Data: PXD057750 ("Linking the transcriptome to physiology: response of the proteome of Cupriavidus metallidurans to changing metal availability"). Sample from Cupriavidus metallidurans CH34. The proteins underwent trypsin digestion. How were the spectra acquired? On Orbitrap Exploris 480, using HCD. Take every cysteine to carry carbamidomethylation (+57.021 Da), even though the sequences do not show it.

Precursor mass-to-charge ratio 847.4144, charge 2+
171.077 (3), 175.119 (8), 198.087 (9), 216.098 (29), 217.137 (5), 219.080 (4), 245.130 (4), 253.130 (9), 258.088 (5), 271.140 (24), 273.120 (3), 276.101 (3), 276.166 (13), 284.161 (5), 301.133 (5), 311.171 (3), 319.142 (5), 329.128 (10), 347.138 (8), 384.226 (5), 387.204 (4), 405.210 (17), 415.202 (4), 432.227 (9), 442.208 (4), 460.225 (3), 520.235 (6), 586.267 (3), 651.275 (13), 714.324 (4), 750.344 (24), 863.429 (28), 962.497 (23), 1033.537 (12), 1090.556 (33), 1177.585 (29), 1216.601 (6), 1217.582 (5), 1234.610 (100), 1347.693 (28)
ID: AGSMLGSGAVIVMDETR
How sure: 99%
Modified residues: none
Theoretical neutral mass: 1692.8175 Da
Mass error: -1.9 ppm
Intensity explained: 87%
Bond coverage: 14 of 16
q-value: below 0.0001
Species: Cupriavidus metallidurans
Neutral mass: 1692.814 Da
Order not shown by the fragments: A1-S3
Labelled peaks:
ion	m/z
y1	175.119
b3-H2O	198.087
b3	216.098
int. ML-CO	217.137
int. SM	219.080
int. ML	245.130
int. GSGA	273.120
int. GSM	276.101
y2	276.166
a4	319.142
b4-H2O	329.128
b4	347.138
y3	405.210
a5	432.227
b5-H2O	442.208
b5	460.225
y4	520.235
b7-H2O	586.267
y5	651.275
b9-H2O	714.324
y6	750.344
y7	863.429
y8	962.497
y9	1033.537
y10	1090.556
y11	1177.585
y12-H2O	1216.601
y12-NH3	1217.582
y12	1234.610
y13	1347.693